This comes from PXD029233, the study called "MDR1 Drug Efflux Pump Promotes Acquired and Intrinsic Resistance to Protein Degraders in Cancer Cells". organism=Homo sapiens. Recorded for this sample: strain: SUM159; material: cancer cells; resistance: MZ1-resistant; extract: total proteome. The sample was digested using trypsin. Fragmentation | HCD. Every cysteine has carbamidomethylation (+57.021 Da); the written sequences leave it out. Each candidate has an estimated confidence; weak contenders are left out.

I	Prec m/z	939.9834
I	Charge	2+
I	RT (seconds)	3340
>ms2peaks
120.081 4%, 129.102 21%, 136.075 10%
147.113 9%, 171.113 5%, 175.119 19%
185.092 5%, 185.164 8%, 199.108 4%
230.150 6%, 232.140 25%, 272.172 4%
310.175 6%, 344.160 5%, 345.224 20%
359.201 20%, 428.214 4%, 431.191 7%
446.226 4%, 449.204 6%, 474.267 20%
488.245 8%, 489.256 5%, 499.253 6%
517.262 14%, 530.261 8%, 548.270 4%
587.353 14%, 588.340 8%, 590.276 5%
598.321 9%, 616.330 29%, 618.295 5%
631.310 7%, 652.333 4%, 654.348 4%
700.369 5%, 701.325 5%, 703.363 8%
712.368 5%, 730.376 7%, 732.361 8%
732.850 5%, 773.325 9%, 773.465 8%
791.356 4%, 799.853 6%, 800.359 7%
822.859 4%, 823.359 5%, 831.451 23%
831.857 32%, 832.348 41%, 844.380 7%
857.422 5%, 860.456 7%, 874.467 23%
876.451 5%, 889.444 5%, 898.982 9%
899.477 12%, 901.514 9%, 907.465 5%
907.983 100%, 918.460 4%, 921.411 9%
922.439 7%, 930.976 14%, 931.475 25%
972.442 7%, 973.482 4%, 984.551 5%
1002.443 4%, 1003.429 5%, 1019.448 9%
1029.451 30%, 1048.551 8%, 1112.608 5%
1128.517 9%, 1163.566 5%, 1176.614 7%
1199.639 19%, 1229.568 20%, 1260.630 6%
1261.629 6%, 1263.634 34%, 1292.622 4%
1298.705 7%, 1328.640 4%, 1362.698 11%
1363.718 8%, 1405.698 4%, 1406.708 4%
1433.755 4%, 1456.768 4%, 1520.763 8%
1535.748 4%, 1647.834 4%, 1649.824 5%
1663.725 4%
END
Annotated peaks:
y1	175.119
y2	232.140
y3	345.224
y4	474.267
y5	587.353
y7	773.465
y8	901.514
y9	1048.551
y10	1176.614
y11	1263.634
y12	1362.698
y13	1433.755
y14	1520.763
y15	1649.824
b2	230.150
b4	446.226
b5	517.262
b6	616.330
b7	703.363
b12	1292.622
b13	1405.698
b15	1647.834
y9-CH4SO	984.551
y10-CH4SO	1112.608
y11-CH4SO	1199.639
y12-CH4SO	1298.705
y14-CH4SO	1456.768
b4-H2O	428.214
b5-H2O	499.253
b6-H2O	598.321
a6	588.340
precursor-CH4SO^2	907.983
precursor-H2O^2	930.976
precursor-NH3^2	931.475
b13 iso1	1406.708
Ranking: {"KTESAVSQM[+15.9949]QSVIELGR": 0.99}
Elemental formula: C77H135N23O29S
Error: +0.3 ppm
Share of listed intensity explained: 46%
Backbone bonds with an ion: 14 of 16
Source protein: Isoleucine--tRNA ligase, cytoplasmic (IARS1, P41252)
Stretches of unproven order: K1-T2, S11-V12